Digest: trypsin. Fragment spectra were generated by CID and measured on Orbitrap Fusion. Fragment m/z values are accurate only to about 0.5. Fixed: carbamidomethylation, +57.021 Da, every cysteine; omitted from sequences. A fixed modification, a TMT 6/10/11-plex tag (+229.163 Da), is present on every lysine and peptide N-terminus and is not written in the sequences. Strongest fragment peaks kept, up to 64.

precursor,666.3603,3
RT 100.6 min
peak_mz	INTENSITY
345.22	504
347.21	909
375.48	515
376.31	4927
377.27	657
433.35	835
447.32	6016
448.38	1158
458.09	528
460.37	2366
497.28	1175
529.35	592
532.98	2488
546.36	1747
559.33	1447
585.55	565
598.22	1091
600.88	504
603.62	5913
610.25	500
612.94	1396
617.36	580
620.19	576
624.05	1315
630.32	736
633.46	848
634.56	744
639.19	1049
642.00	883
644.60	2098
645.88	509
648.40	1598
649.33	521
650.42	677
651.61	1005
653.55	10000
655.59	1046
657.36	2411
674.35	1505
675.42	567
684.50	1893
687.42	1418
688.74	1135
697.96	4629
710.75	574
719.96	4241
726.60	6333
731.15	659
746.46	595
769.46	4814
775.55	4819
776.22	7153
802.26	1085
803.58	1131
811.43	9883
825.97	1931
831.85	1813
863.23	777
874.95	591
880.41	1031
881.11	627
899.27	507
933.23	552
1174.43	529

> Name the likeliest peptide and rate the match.
ELDM(+15.99)EPYTVAGVAK (prob. 0.99)

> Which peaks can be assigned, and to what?
376.31  y1
377.27  y1 iso1
447.32  y2
448.38  y2 iso1
529.35  y3-NH3
546.36  y3
559.33  a3
612.94  b8(2+)
653.55  b9-H2O(2+)
657.36  y5-NH3
674.35  y5
675.42  y5 iso1
697.96  b10(2+)
726.60  b11(2+)
776.22  b12(2+)
811.43  b13(2+)

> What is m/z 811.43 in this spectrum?
m/z 811.43: b13(2+), the first 13 residues (ELDMEPYTVAGVA), charge 2+.

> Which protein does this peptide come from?
Ubiquitin carboxyl-terminal hydrolase 9X (USP9X, Q93008), residues 1821 to 1834.

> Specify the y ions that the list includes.
y1, y2, y3 and y5.

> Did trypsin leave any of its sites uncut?
Zero missed sites.